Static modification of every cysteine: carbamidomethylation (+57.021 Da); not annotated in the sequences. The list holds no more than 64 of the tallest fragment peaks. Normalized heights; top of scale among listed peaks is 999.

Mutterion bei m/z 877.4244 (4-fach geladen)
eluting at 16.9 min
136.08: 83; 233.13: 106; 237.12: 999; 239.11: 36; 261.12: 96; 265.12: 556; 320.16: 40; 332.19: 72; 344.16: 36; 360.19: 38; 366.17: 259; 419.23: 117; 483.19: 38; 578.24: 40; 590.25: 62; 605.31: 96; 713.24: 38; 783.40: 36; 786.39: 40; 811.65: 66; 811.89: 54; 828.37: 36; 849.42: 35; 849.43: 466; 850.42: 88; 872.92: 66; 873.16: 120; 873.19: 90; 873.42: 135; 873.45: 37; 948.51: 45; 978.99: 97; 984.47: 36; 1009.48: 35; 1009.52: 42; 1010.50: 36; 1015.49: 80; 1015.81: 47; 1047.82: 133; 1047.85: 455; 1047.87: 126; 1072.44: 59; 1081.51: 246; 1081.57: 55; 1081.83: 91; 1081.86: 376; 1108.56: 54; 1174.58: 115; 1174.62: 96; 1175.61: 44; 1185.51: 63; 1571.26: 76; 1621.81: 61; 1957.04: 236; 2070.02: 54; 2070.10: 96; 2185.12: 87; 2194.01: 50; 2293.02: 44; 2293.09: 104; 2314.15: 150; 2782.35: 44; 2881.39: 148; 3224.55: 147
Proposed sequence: TYTPYVDDTHEDLPAELTRDPEVPFWSGQK
Certainty: 0.99
Close rivals: none
Modifications: none
Molecular formula: C158H228N38O53
Monoisotopic mass: 3505.6314 Da
Error: +10.6 ppm
Share of listed intensity explained: 64%
Bonds covered: 15 of 29
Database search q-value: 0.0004
Stretches of unproven order: T1-Y2, D7-H10, P14-D20, P21-E22, P24-F25, G28-K30
Peak annotations: 237.12 a2 | 265.12 b2 | 849.43 y7 | 366.17 b3 | 1081.51 y28^3 | 2314.15 y20 | 2881.39 y25 | 3224.55 y28-H2O | 873.42 prec-NH3^4 iso1 | 1047.82 y27^3 | 873.16 prec-NH3^4 | 419.23 y4 | 1174.58 y10 | 233.13 internal PY-CO | 978.99 y17^2 | 2070.10 y18 | 261.12 internal PY | 605.31 y5 | 2185.12 y19 | 136.08 imm. Y | 1015.49 y26^3 | 1571.26 y27^2 | 332.19 y3 | 872.92 prec-H2O^4 | 590.25 internal PYVDD | 1621.81 y28^2 | 948.51 y8 | 2782.35 y24 | 360.19 internal PYV | 483.19 internal DTHE | 239.11 internal TH

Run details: The material is from Strongyloides stercoralis. 10,000 iL3 lysed in RapiGest/TEAB with sonication; reduced (TCEP), alkylated (iodoacetamide), trypsin-digested, C18 cleanup. Micro-LC (Halo C18) and nano-LC (PepMap C18) with TripleTOF 5600+ DDA; searched with ProteinPilot/Mascot against S. stercoralis UniProt. Sample details: material: infective third-stage larvae (iL3); time: 3 days agar plate culture; extract: RapiGest SF in TEAB lysate, tryptic digest. The enzyme used for digestion was trypsin. These spectra were measured on TripleTOF 5600.